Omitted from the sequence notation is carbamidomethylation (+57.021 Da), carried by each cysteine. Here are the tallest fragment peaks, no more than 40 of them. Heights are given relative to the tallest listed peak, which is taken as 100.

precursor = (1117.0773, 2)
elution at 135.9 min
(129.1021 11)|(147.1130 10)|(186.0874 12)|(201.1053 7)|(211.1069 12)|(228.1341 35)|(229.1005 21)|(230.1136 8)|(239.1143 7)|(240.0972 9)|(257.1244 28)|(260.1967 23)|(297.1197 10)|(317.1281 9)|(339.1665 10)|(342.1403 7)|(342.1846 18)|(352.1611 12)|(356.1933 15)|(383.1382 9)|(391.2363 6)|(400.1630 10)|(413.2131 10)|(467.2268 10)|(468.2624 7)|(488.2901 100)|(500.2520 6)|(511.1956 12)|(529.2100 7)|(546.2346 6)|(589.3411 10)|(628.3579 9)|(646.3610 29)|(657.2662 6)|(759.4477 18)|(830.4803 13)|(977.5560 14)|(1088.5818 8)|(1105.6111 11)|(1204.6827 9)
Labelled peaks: [(129.1021, "y1-H2O"), (147.1130, "y1"), (186.0874, "internal QG"), (201.1053, "internal PM-CO"), (211.1069, "b2-NH3"), (228.1341, "b2"), (229.1005, "internal PM"), (230.1136, "internal TQ"), (257.1244, "internal QQ"), (260.1967, "y2"), (317.1281, "internal QGM"), (339.1665, "b3-NH3"), (342.1846, "internal PML"), (356.1933, "b3"), (391.2363, "y3"), (413.2131, "b4"), (488.2901, "y4"), (589.3411, "y5"), (628.3579, "y6-H2O"), (646.3610, "y6"), (759.4477, "y7"), (830.4803, "y8"), (977.5560, "y9"), (1088.5818, "y10-NH3"), (1105.6111, "y10"), (1204.6827, "y11")]
Peptide: VQQGMTQQQVQFALGTPMLK
Confidence: very strong
Modified residues: none; Theoretical neutral mass: 2232.1395 Da; Mass error: +0.2 ppm; Backbone bonds with an ion: 14 of 19; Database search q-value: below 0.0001; Source protein: Outer membrane protein assembly factor BamE (smpA, B4F062); Protein positions: 46-65; Organism: Proteus mirabilis; Observed mass: 2232.140 Da

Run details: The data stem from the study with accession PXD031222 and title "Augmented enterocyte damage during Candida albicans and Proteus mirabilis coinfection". Species listed for the study: Candida albicans and Proteus mirabilis HI4320. Digest: trypsin. The mass spectrometer was Q Exactive HF.